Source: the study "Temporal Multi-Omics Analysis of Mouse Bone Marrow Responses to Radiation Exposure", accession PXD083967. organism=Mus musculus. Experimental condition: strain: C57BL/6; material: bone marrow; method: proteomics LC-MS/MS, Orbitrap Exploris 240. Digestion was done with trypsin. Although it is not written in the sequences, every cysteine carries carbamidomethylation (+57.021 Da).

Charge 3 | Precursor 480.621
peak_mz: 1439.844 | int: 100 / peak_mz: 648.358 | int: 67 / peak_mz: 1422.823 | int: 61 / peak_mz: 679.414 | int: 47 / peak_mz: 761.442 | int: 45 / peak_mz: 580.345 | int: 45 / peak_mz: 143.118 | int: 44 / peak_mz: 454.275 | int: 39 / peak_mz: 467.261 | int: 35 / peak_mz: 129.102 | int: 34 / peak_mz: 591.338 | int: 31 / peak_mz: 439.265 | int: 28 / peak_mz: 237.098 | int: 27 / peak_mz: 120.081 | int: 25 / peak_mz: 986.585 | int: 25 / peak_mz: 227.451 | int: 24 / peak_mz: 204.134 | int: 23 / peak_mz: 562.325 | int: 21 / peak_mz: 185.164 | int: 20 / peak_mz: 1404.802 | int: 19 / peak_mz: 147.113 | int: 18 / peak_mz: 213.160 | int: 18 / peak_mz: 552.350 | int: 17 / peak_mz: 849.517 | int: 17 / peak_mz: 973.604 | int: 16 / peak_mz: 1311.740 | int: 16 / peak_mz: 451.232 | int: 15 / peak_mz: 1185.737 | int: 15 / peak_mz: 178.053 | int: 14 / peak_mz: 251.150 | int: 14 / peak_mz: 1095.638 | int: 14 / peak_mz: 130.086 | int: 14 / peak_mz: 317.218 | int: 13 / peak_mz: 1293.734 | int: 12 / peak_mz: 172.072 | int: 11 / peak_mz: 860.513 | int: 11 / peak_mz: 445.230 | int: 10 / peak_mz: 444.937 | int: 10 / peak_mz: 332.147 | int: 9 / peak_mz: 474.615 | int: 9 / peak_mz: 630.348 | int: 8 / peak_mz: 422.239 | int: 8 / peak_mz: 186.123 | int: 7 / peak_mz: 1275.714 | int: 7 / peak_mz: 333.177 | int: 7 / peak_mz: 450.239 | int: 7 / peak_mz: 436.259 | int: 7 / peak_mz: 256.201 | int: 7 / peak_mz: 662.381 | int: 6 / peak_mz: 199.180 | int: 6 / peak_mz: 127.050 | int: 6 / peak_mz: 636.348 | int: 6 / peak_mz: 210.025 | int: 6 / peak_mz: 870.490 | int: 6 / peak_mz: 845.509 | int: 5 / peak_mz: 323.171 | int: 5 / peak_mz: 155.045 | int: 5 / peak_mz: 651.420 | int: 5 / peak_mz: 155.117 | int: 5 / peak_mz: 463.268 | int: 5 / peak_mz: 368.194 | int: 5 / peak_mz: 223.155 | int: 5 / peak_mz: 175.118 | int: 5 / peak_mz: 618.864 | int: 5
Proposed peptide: SGVPVLAVSLALEGK [35%] / other [65%]
Neutral mass: 1438.841 Da
Peaks accounted for:
- y1, 147.113
- y2, 204.134
- y3, 333.177
- b14, 1293.734
- y1-H2O, 129.102
- y1-NH3, 130.086
- y2-H2O, 186.123
- y9-NH3, 870.490
- b2-H2O, 127.050
- b4-H2O, 323.171
- b5-H2O, 422.239
- b14-H2O, 1275.714
- p-H2O+++, 474.615
- p, 1439.844